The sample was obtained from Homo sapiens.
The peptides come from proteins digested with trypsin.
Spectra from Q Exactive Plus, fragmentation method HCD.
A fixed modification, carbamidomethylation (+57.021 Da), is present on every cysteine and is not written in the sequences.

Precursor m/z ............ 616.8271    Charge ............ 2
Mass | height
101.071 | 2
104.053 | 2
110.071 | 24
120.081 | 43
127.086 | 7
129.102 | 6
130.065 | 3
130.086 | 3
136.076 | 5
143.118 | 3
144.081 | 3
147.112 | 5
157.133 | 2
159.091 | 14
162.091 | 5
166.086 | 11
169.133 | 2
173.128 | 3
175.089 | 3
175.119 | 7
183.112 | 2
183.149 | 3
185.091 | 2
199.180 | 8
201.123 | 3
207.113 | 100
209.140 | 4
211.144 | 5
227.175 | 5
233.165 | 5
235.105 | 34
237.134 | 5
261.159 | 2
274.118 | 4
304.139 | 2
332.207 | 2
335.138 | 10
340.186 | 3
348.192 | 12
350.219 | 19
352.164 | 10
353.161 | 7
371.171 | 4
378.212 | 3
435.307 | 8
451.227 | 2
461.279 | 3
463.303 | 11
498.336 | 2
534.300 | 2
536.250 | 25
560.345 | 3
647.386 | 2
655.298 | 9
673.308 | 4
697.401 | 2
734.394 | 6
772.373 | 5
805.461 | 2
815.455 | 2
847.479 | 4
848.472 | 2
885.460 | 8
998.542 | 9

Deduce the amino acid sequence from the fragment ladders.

The precursor ion at m/z 616.8271 carries charge 2+, so its neutral mass is 1231.640 Da.

From the C-terminus, the y series, with water plus one proton (19.018) as its origin:
y1 166.086: +147.068 = F
y2 352.164: +186.078 = W
y4 536.250: +184.086 = maybe P + S; order not shown
y5 673.308: +137.058 = H
y6 772.373: +99.065 = V
y7 885.460: +113.087 = L/I
y8 998.542: +113.082 = L/I
Interval from the last y ion to the full peptide (MH+): 234.10 = maybe A + Y, or F + S, or H + P; order not shown

b series, N-terminal residue first, counted from a proton (1.007):
b2 235.105: +234.098 = maybe A + Y, or F + S, or H + P; order not shown
b3 348.192: +113.087 = L/I
b4 461.279: +113.087 = L/I
b5 560.345: +99.066 = V
b6 697.401: +137.056 = H

Reading, N- to C-terminus: [234.098 Da]LLVH[184.086 Da]WF (unresolved stretches are given as masses). Read L as L or I.

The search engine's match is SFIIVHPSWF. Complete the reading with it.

234.098 = SF (calculated 234.100)
184.086 = PS (calculated 184.085)
Whole peptide: calculated 1231.639 Da, measured 1231.640.

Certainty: 99%
Assigned peaks: 207.113: a2; 120.081: imm(F); 235.105: b2; 536.250: y4; 110.071: imm(H); 350.219: IVH internal; 159.091: imm(W); 348.192: b3; 463.303: IIVH internal; 166.086: y1; 352.164: y2; 655.298: y5-H2O; 998.542: y8; 199.180: II-CO internal; 885.460: y7; 353.161: PSW-H2O internal; 233.165: FI-CO internal; 237.134: VH internal; 772.373: y6; 227.175: II internal; 673.308: y5; 209.140: VH-CO internal; 371.171: PSW internal; 274.118: SW internal; 461.279: b4; 560.345: b5; 697.401: b6; 261.159: FI internal; 185.091: PS internal